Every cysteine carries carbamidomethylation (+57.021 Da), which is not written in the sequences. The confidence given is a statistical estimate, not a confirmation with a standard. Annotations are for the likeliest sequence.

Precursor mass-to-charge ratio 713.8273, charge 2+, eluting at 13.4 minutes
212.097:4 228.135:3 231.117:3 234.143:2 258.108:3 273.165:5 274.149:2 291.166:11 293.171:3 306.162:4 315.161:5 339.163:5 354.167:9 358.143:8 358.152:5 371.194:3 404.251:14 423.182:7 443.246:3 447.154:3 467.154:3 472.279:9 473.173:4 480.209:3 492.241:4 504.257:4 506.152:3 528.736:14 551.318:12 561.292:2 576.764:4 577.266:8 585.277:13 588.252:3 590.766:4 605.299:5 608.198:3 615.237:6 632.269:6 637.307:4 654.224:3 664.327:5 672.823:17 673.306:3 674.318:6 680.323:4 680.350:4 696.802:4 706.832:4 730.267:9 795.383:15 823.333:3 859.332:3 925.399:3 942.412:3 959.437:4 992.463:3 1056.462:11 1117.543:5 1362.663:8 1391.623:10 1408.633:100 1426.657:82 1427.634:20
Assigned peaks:
  234.143 y2
  291.166 y3
  404.251 y4
  551.318 y5
  680.350 y6
  795.383 y7
  942.412 y8
  1056.462 y9
  528.736 y9^2
  585.277 y10^2
  258.108 b2
  371.194 b3
  632.269 b5
  925.399 y8-NH3
  992.463 y9-CH4SO
  576.764 y10-NH3^2
  354.167 b3-NH3
  615.237 b5-NH3
  730.267 b6-NH3
  1426.657 precursor
  506.152 internal NM(+15.99)DE
Matches:
1) QELNM(+15.99)DEFIGSK, confident, 99%
Molecular formula: C60H95N15O23S; Precursor mass error: -3.2 ppm; Backbone bonds with an ion: 9 of 11; Source protein: Cerevisin (PRB1, P09232); Measured neutral mass: 1425.640 Da; Order not shown by the fragments: Q1-E2, S11-K12

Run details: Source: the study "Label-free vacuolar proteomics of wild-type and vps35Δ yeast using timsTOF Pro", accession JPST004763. Sample from Saccharomyces cerevisiae. The sample: strain: BY4741; material: isolated vacuoles; genotype: wild type; time: stationary phase. Proteolysis: trypsin. The spectra were recorded on timsTOF Pro.